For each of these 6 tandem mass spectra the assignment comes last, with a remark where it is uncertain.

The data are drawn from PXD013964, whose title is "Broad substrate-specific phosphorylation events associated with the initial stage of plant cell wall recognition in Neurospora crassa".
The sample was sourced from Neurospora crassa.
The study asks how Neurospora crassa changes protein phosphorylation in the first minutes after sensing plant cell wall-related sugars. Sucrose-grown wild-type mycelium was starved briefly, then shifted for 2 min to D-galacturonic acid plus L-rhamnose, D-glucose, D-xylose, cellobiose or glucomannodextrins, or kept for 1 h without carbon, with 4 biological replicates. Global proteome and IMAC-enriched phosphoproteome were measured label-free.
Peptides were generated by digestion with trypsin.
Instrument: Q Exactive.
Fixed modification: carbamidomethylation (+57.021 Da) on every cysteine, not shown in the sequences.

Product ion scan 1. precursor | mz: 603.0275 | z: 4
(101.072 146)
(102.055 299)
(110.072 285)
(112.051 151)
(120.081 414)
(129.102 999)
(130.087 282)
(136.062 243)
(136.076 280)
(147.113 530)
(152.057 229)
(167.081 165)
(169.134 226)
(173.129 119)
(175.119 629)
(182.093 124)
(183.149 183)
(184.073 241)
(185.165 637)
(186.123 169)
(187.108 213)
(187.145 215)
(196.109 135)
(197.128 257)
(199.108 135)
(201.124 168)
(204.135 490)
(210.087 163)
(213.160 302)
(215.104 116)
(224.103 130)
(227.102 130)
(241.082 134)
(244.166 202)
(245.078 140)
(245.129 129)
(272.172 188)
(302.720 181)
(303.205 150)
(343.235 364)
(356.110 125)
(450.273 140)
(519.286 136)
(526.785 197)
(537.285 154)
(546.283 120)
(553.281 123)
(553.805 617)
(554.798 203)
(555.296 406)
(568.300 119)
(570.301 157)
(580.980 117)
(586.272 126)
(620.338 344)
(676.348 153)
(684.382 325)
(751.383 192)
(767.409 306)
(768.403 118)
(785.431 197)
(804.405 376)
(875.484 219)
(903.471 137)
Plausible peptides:
1. LVEEDENDTITS(ph)PTTPHFGVK (confidence 75%)
2. LVEEDENDTIT(ph)SPTTPHFGVK (confidence 5%)
3. LVEEDENDT(ph)ITSPTTPHFGVK (confidence 5%)
Same sequence; the site is what is uncertain.
Protein: cAMP-dependent protein kinase regulatory subunit (mcb, Q01386)
Ion assignments for the leading candidate:
(101.072 146) unassigned
(102.055 299) immonium E
(110.072 285) immonium H
(112.051 151) unassigned
(120.081 414) immonium F
(129.102 999) y1-H2O
(130.087 282) y1-NH3
(136.062 243) unassigned
(136.076 280) unassigned
(147.113 530) y1
(152.057 229) unassigned
(167.081 165) unassigned
(169.134 226) unassigned
(173.129 119) unassigned
(175.119 629) unassigned
(182.093 124) unassigned
(183.149 183) unassigned
(184.073 241) unassigned
(185.165 637) a2
(186.123 169) unassigned
(187.108 213) unassigned
(187.145 215) unassigned
(196.109 135) unassigned
(197.128 257) unassigned
(199.108 135) unassigned
(201.124 168) unassigned
(204.135 490) unassigned
(210.087 163) unassigned
(213.160 302) b2
(215.104 116) unassigned
(224.103 130) unassigned
(227.102 130) unassigned
(241.082 134) unassigned
(244.166 202) unassigned
(245.078 140) unassigned
(245.129 129) unassigned
(272.172 188) unassigned
(302.720 181) unassigned
(303.205 150) y3
(343.235 364) unassigned
(356.110 125) unassigned
(450.273 140) y4
(519.286 136) unassigned
(526.785 197) y10-H3PO4++
(537.285 154) unassigned
(546.283 120) unassigned
(553.281 123) unassigned
(553.805 617) unassigned
(554.798 203) unassigned
(555.296 406) unassigned
(568.300 119) unassigned
(570.301 157) y5-NH3
(580.980 117) unassigned
(586.272 126) b5
(620.338 344) unassigned
(676.348 153) unassigned
(684.382 325) y6
(751.383 192) unassigned
(767.409 306) unassigned
(768.403 118) y7-NH3
(785.431 197) y7
(804.405 376) unassigned
(875.484 219) unassigned
(903.471 137) unassigned

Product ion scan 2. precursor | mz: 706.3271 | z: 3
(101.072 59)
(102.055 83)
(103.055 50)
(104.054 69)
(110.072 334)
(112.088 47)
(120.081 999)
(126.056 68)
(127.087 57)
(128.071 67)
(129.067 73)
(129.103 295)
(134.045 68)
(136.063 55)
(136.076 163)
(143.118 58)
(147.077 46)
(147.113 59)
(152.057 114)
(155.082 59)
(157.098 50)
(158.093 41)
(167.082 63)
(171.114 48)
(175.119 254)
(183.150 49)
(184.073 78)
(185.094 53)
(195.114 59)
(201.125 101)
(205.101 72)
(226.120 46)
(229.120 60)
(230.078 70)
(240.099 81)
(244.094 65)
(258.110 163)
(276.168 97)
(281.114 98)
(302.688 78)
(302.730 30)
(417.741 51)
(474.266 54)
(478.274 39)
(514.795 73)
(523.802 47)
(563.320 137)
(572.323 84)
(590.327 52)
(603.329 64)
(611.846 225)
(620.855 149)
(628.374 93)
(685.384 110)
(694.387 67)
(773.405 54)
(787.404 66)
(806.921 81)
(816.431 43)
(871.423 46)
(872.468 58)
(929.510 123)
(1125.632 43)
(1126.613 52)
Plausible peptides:
1. SSTMGADFPPPPS(ph)PHSLRR (confidence 65%)
2. SSTMGADFPPPPSPHS(ph)LRR (confidence 15%)
Same sequence; the site is what is uncertain.
Ion assignments for the leading candidate:
(101.072 59) GA-CO internal
(102.055 83) unassigned
(103.055 50) unassigned
(104.054 69) immonium M
(110.072 334) immonium H
(112.088 47) immonium R-NH3
(120.081 999) immonium F
(126.056 68) unassigned
(127.087 57) unassigned
(128.071 67) unassigned
(129.067 73) GA internal
(129.103 295) unassigned
(134.045 68) unassigned
(136.063 55) unassigned
(136.076 163) unassigned
(143.118 58) unassigned
(147.077 46) a2
(147.113 59) unassigned
(152.057 114) unassigned
(155.082 59) unassigned
(157.098 50) unassigned
(158.093 41) y1-NH3
(167.082 63) unassigned
(171.114 48) unassigned
(175.119 254) y1
(183.150 49) unassigned
(184.073 78) unassigned
(185.094 53) unassigned
(195.114 59) PP internal
(201.125 101) SL internal
(205.101 72) unassigned
(226.120 46) unassigned
(229.120 60) unassigned
(230.078 70) unassigned
(240.099 81) unassigned
(244.094 65) GAD internal
(258.110 163) b3-H2O
(276.168 97) unassigned
(281.114 98) unassigned
(302.688 78) unassigned
(302.730 30) unassigned
(417.741 51) y7-H3PO4++
(474.266 54) unassigned
(478.274 39) unassigned
(514.795 73) y9-H3PO4++
(523.802 47) unassigned
(563.320 137) y10-H3PO4++
(572.323 84) unassigned
(590.327 52) unassigned
(603.329 64) unassigned
(611.846 225) y11-H3PO4++
(620.855 149) unassigned
(628.374 93) unassigned
(685.384 110) y12-H3PO4++
(694.387 67) unassigned
(773.405 54) unassigned
(787.404 66) unassigned
(806.921 81) y15-H3PO4++
(816.431 43) unassigned
(871.423 46) unassigned
(872.468 58) unassigned
(929.510 123) unassigned
(1125.632 43) y10-H3PO4
(1126.613 52) unassigned

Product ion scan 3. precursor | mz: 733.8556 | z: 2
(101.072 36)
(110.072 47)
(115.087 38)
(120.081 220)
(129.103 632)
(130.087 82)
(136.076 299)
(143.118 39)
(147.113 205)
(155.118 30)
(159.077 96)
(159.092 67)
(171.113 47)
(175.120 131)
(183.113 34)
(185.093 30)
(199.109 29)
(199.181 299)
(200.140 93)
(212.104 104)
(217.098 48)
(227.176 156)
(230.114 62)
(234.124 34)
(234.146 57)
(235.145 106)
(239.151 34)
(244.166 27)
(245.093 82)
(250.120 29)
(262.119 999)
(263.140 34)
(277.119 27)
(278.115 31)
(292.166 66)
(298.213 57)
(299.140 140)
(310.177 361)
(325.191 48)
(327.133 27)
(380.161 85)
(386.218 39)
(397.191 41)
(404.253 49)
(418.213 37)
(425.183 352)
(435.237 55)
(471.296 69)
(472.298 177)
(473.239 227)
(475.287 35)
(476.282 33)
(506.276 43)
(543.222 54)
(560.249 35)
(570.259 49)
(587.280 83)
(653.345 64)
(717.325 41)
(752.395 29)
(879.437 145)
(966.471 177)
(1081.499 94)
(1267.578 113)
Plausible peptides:
1. AKWDSPEFAPYR (confidence 98%)
Formula: C69H95N17O19; Error: -1.6 ppm; Share of listed intensity explained: 23%; Bond coverage: 8 of 11; Protein: Enolase-phosphatase E1 (utr4, Q7SBS7)
Ion assignments:
(101.072 36) unassigned
(110.072 47) unassigned
(115.087 38) unassigned
(120.081 220) immonium F
(129.103 632) unassigned
(130.087 82) unassigned
(136.076 299) immonium Y
(143.118 39) unassigned
(147.113 205) unassigned
(155.118 30) unassigned
(159.077 96) unassigned
(159.092 67) immonium W
(171.113 47) unassigned
(175.120 131) y1
(183.113 34) b2-NH3
(185.093 30) unassigned
(199.109 29) unassigned
(199.181 299) unassigned
(200.140 93) b2
(212.104 104) unassigned
(217.098 48) unassigned
(227.176 156) unassigned
(230.114 62) unassigned
(234.124 34) unassigned
(234.146 57) unassigned
(235.145 106) unassigned
(239.151 34) unassigned
(244.166 27) unassigned
(245.093 82) unassigned
(250.120 29) unassigned
(262.119 999) unassigned
(263.140 34) unassigned
(277.119 27) unassigned
(278.115 31) unassigned
(292.166 66) unassigned
(298.213 57) unassigned
(299.140 140) unassigned
(310.177 361) unassigned
(325.191 48) unassigned
(327.133 27) unassigned
(380.161 85) unassigned
(386.218 39) b3
(397.191 41) unassigned
(404.253 49) unassigned
(418.213 37) y3-NH3
(425.183 352) unassigned
(435.237 55) y3
(471.296 69) unassigned
(472.298 177) unassigned
(473.239 227) unassigned
(475.287 35) unassigned
(476.282 33) unassigned
(506.276 43) y4
(543.222 54) unassigned
(560.249 35) unassigned
(570.259 49) unassigned
(587.280 83) unassigned
(653.345 64) y5
(717.325 41) unassigned
(752.395 29) unassigned
(879.437 145) y7
(966.471 177) y8
(1081.499 94) y9
(1267.578 113) y10

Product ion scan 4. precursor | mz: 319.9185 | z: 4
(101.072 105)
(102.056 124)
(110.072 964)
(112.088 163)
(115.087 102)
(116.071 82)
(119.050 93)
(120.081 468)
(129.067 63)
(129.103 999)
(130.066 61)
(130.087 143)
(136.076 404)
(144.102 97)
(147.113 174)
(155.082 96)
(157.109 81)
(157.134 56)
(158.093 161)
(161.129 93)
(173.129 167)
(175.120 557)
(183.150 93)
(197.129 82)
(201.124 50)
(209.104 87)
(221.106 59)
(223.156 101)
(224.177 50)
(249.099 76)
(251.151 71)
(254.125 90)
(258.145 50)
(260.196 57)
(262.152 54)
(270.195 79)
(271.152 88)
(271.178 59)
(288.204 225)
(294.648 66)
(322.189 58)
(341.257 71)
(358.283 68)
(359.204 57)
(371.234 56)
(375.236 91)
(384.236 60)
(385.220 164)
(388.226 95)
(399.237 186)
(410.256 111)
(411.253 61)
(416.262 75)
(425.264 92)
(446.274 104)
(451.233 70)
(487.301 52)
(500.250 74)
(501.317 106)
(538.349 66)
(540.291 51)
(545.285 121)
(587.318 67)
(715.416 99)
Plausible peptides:
1. TNS(ph)VRTIHLR (confidence 55%)
2. T(ph)NSVRTIHLR (confidence 35%)
3. TNSVRT(ph)IHLR (confidence 10%)
Same sequence; the site is what is uncertain.
Protein: DNA replication ATP-dependent helicase/nuclease (NCU04749, V5IKU3)
Ion assignments for the leading candidate:
(101.072 105) unassigned
(102.056 124) unassigned
(110.072 964) immonium H
(112.088 163) immonium R-NH3
(115.087 102) unassigned
(116.071 82) unassigned
(119.050 93) unassigned
(120.081 468) unassigned
(129.067 63) unassigned
(129.103 999) unassigned
(130.066 61) unassigned
(130.087 143) unassigned
(136.076 404) unassigned
(144.102 97) unassigned
(147.113 174) unassigned
(155.082 96) unassigned
(157.109 81) y1-H2O
(157.134 56) unassigned
(158.093 161) y1-NH3
(161.129 93) unassigned
(173.129 167) unassigned
(175.120 557) y1
(183.150 93) unassigned
(197.129 82) unassigned
(201.124 50) unassigned
(209.104 87) unassigned
(221.106 59) unassigned
(223.156 101) unassigned
(224.177 50) unassigned
(249.099 76) unassigned
(251.151 71) unassigned
(254.125 90) unassigned
(258.145 50) unassigned
(260.196 57) unassigned
(262.152 54) unassigned
(270.195 79) y2-H2O
(271.152 88) unassigned
(271.178 59) y2-NH3
(288.204 225) y2
(294.648 66) unassigned
(322.189 58) unassigned
(341.257 71) unassigned
(358.283 68) unassigned
(359.204 57) unassigned
(371.234 56) unassigned
(375.236 91) unassigned
(384.236 60) unassigned
(385.220 164) unassigned
(388.226 95) unassigned
(399.237 186) unassigned
(410.256 111) unassigned
(411.253 61) unassigned
(416.262 75) unassigned
(425.264 92) y3
(446.274 104) unassigned
(451.233 70) unassigned
(487.301 52) unassigned
(500.250 74) unassigned
(501.317 106) unassigned
(538.349 66) y4
(540.291 51) b5-H3PO4
(545.285 121) unassigned
(587.318 67) unassigned
(715.416 99) unassigned

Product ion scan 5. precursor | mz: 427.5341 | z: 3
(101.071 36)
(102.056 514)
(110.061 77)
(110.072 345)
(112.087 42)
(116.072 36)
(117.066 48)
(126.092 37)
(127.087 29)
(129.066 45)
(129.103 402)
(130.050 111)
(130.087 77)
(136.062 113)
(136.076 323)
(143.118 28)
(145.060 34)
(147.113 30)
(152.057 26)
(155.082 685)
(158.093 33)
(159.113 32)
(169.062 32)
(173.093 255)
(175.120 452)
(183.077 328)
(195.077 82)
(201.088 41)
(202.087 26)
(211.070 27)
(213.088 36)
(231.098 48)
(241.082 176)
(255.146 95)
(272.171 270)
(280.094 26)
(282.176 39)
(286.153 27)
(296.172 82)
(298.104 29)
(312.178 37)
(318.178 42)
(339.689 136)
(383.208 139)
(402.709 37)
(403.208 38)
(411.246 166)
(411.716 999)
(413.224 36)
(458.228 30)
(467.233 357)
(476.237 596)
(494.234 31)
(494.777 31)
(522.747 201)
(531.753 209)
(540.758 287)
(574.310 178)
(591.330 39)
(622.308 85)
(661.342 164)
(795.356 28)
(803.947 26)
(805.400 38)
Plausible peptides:
1. EAEEGSSYRPR (confidence 99%)
Formula: C52H81N17O21; Error: +0.9 ppm; Share of listed intensity explained: 65%; Bond coverage: 8 of 10; Protein: RRM domain-containing protein (NCU00707, Q7SET9)
Ion assignments:
(101.071 36) unassigned
(102.056 514) a1
(110.061 77) unassigned
(110.072 345) unassigned
(112.087 42) immonium R-NH3
(116.072 36) unassigned
(117.066 48) GS-CO internal
(126.092 37) unassigned
(127.087 29) unassigned
(129.066 45) unassigned
(129.103 402) unassigned
(130.050 111) unassigned
(130.087 77) unassigned
(136.062 113) unassigned
(136.076 323) immonium Y
(143.118 28) unassigned
(145.060 34) GS internal
(147.113 30) unassigned
(152.057 26) unassigned
(155.082 685) unassigned
(158.093 33) y1-NH3
(159.113 32) unassigned
(169.062 32) unassigned
(173.093 255) a2
(175.120 452) y1
(183.077 328) b2-H2O
(195.077 82) unassigned
(201.088 41) b2
(202.087 26) unassigned
(211.070 27) unassigned
(213.088 36) unassigned
(231.098 48) unassigned
(241.082 176) unassigned
(255.146 95) y2-NH3
(272.171 270) y2
(280.094 26) unassigned
(282.176 39) unassigned
(286.153 27) unassigned
(296.172 82) y4++
(298.104 29) unassigned
(312.178 37) unassigned
(318.178 42) unassigned
(339.689 136) y5++
(383.208 139) y6++
(402.709 37) y7-H2O++
(403.208 38) y7-NH3++
(411.246 166) y3-NH3
(411.716 999) y7++
(413.224 36) unassigned
(458.228 30) unassigned
(467.233 357) y8-H2O++
(476.237 596) y8++
(494.234 31) SSYR internal
(494.777 31) unassigned
(522.747 201) unassigned
(531.753 209) y9-H2O++
(540.758 287) y9++
(574.310 178) y4-NH3
(591.330 39) y4
(622.308 85) unassigned
(661.342 164) y5-NH3
(795.356 28) unassigned
(803.947 26) unassigned
(805.400 38) y7-NH3

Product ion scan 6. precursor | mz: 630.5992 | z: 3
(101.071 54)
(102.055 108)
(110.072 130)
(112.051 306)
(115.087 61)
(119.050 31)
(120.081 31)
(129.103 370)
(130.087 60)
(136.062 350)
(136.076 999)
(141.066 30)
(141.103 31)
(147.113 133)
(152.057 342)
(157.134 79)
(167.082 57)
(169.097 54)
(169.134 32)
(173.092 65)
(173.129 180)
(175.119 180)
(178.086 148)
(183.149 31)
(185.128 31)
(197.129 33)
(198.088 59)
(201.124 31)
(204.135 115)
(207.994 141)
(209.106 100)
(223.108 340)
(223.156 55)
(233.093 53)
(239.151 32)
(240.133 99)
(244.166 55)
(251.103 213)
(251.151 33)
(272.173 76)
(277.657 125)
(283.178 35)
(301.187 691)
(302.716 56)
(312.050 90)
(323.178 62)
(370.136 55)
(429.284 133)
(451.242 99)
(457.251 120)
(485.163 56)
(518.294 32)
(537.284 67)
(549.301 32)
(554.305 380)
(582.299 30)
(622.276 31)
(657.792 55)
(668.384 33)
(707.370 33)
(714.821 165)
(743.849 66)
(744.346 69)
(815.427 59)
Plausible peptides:
1. YSIGGAS(ph)DDEEEQKPGK (confidence 99%)
Formula: C75H117N20O35P; Error: +1.6 ppm; Share of listed intensity explained: 46%; Bond coverage: 6 of 16; Protein: Pheromone-processing carboxypeptidase kex1 (kex1, Q1K722)
Ion assignments:
(101.071 54) immonium Q
(102.055 108) immonium E
(110.072 130) unassigned
(112.051 306) unassigned
(115.087 61) unassigned
(119.050 31) unassigned
(120.081 31) unassigned
(129.103 370) y1-H2O
(130.087 60) y1-NH3
(136.062 350) unassigned
(136.076 999) immonium Y
(141.066 30) unassigned
(141.103 31) unassigned
(147.113 133) y1
(152.057 342) unassigned
(157.134 79) unassigned
(167.082 57) unassigned
(169.097 54) unassigned
(169.134 32) unassigned
(173.092 65) unassigned
(173.129 180) unassigned
(175.119 180) unassigned
(178.086 148) unassigned
(183.149 31) unassigned
(185.128 31) unassigned
(197.129 33) unassigned
(198.088 59) unassigned
(201.124 31) unassigned
(204.135 115) y2
(207.994 141) unassigned
(209.106 100) unassigned
(223.108 340) a2
(223.156 55) unassigned
(233.093 53) b2-H2O
(239.151 32) unassigned
(240.133 99) unassigned
(244.166 55) unassigned
(251.103 213) b2
(251.151 33) unassigned
(272.173 76) unassigned
(277.657 125) unassigned
(283.178 35) y3-H2O
(301.187 691) y3
(302.716 56) unassigned
(312.050 90) unassigned
(323.178 62) unassigned
(370.136 55) unassigned
(429.284 133) y4
(451.242 99) unassigned
(457.251 120) unassigned
(485.163 56) unassigned
(518.294 32) unassigned
(537.284 67) unassigned
(549.301 32) unassigned
(554.305 380) unassigned
(582.299 30) unassigned
(622.276 31) y11-H3PO4++
(657.792 55) y12-H3PO4++
(668.384 33) unassigned
(707.370 33) unassigned
(714.821 165) y14-H3PO4++
(743.849 66) unassigned
(744.346 69) unassigned
(815.427 59) y7